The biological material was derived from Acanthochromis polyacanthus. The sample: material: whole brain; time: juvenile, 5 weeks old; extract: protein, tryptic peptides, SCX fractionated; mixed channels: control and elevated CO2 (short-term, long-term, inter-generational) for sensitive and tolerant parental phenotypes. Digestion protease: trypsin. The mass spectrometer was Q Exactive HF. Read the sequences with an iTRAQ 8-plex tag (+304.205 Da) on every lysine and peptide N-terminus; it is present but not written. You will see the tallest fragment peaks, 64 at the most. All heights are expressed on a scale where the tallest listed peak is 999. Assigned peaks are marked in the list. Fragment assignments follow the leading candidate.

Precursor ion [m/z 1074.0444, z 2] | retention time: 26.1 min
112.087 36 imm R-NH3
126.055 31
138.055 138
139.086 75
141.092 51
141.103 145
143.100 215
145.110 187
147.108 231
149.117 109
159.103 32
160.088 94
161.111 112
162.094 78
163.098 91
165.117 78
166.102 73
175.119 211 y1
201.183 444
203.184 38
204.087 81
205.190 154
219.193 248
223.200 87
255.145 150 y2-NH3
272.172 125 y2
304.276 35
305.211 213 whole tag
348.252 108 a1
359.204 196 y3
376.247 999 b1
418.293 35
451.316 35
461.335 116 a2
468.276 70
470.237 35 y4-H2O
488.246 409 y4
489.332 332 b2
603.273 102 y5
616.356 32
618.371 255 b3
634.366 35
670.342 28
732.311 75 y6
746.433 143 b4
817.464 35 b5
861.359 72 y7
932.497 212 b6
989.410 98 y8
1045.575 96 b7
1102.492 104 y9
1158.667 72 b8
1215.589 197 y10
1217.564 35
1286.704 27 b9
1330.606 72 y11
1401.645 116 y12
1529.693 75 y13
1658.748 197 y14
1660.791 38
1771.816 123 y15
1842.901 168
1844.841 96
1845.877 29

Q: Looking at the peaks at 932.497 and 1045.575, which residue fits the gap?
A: Taking the difference yields 113.078, in agreement with leucine or isoleucine (L/I), residue mass 113.084.

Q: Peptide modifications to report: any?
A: No, there is none to report.

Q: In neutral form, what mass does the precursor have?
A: 2146.074 Da, from (m/z − 1.00728) × 2.

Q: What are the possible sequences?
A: AIEQADLLQEEDESPR (secure, 99%)

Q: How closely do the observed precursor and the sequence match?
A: m/z calculated: 1074.0421. Resulting error: +2.1 ppm.

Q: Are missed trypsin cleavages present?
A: None present.

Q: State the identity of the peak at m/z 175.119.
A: The peak at m/z 175.119 is y1: the last residue (R), charge 1+.

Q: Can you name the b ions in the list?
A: b1, b2, b3, b4, b5, b6, b7, b8 and b9.